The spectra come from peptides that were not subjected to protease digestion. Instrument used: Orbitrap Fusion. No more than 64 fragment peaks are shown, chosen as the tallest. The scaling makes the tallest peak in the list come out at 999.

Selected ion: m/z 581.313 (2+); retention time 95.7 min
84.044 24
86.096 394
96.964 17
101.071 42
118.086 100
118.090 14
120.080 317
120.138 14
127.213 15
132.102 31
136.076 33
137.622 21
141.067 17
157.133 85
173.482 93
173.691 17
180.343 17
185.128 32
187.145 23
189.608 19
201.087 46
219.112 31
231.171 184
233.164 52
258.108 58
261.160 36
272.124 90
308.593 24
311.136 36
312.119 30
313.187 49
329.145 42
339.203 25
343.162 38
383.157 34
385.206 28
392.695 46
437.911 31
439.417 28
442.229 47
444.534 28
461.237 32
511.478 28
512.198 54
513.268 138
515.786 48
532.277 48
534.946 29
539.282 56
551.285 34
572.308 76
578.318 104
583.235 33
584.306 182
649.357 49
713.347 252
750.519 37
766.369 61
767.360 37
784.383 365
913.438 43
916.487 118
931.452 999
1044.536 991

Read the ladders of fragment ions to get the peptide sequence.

The precursor m/z of 581.313 at charge 2+ translates to a neutral mass of 1160.611 Da.

y series, C-terminal end first, starting from the mass of water plus a proton (19.018):
y1 118.086: +99.068 = V
y2 231.171: +113.085 = L/I
y ion 578.318: +347.147 = a gap that this step does not resolve
y ion 649.357: +71.039 = A
MH+ - last y ion: 512.26 = a gap that this step does not resolve

b ladder, read from the N-terminal end, beginning with a proton (1.007):
b2 185.128: +184.121 = a mass that would fit A + L/I
b3 313.187: +128.059 = Q
b4 442.229: +129.042 = E
b5 513.268: +71.039 = A
b6 584.306: +71.038 = A
b7 713.347: +129.041 = E
b8 784.383: +71.036 = A
b9 931.452: +147.069 = F
b10 1044.536: +113.084 = L/I
Last b -> MH+ - H2O (whole peptide): 99.07 = V

These steps get as far as [184.121]QEAAEAFLV, leaving the gaps open. Each L may be isoleucine.

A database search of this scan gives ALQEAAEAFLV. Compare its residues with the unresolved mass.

184.121 Da is AL, whose residues add up to 184.121.
Its calculated mass is 1160.608 Da, and the precursor gives 1160.611.

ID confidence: almost certain, 99%
Peak assignments:
84.04  E-H2O immonium
86.10  L/I immonium
101.07  Q immonium
118.09  y_1
120.08  F immonium
157.13  a_2
185.13  b_2
201.09  internal EA
219.11  internal AF
231.17  y_2
233.16  internal FL-CO
258.11  internal QE
261.16  internal FL
272.12  internal EAA
311.14  internal QEA-H2O
313.19  b_3
329.15  internal QEA
343.16  internal AAEA
442.23  b_4
461.24  internal EAFL
513.27  b_5
572.31  parent-H2O++
578.32  y_5
584.31  b_6
649.36  y_6
713.35  b_7
766.37  b_8-H2O
767.36  b_8-NH3
784.38  b_8
913.44  b_9-H2O
931.45  b_9
1044.54  b_10